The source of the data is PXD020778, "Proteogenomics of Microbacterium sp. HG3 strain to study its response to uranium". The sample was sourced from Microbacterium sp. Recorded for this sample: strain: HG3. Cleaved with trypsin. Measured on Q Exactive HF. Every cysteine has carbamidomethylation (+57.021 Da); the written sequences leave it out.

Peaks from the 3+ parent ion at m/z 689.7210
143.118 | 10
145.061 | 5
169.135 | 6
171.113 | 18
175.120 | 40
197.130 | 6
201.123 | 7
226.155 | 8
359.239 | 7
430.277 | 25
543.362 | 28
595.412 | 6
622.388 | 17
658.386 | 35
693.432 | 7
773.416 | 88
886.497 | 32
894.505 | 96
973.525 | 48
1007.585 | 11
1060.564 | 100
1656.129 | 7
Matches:
- TPKPVVASGGISSLDDIAALR | 0.99
PTMs: none; Theoretical neutral mass: 2066.1372 Da; Share of listed intensity explained: 96%; Protein match: 1-(5-phosphoribosyl)-5-[(5-phosphoribosylamino)methylideneamino] imidazole-4-carboxamide isomerase (hisA, A0A4Y4B3E9); Observed mass: 2066.141 Da; Order not shown by the fragments: T1-V6, S8-G10, A19-L20
Peak labels:
mz,ion
145.061,internal-SG
169.135,internal-PV-CO
171.113,a2
175.120,y1
197.130,internal-PV
201.123,internal-IS
226.155,internal-PK
359.239,y3
430.277,y4
543.362,y5
622.388,b6
658.386,y6
693.432,b7
773.416,y7
886.497,y8
894.505,b10
973.525,y9
1007.585,b11
1060.564,y10